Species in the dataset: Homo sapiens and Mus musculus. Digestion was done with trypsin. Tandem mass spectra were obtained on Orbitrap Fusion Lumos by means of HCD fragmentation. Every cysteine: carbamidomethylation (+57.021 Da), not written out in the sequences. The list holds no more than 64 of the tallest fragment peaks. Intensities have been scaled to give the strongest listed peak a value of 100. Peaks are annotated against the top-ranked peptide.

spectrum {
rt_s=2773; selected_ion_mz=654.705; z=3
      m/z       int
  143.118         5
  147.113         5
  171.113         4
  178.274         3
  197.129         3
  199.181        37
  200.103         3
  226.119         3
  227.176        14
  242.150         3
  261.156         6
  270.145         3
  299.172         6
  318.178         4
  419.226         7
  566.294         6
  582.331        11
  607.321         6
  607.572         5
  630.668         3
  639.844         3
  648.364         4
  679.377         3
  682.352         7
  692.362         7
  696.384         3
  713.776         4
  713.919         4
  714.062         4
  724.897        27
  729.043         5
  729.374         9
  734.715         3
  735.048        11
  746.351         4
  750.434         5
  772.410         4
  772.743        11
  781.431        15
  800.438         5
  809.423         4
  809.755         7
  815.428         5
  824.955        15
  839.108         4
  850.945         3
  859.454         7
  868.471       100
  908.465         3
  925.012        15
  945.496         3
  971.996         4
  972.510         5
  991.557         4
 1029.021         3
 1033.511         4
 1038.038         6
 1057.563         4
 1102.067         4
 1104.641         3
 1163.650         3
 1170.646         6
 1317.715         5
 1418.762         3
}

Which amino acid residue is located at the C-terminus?
Lysine, i.e. K.

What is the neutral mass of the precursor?
M = (m/z − 1.00728) × 3 = 1961.093 Da.

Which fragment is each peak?
147.113 y1 +K | 261.156 y2 +N | 318.178 y3 +G | 419.226 y4 +T | 566.294 y5 +F | 679.377 y6 +L | 1163.650 y10 | 582.331 y10^2+ | 639.844 y11^2+ +D | 696.384 y12^2+ +I | 724.897 y13^2+ +G | 781.431 y14^2+ +L | 824.955 y15^2+ +S | 868.471 y16^2+ +S | 925.012 y17^2+ +L | 227.176 b2 +LL | 1170.646 b11 | 199.181 a2 | 143.118 LG-CO internal | 171.113 LG internal

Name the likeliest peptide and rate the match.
{"LLSSLGIDTRNILFTGNK": 0.99}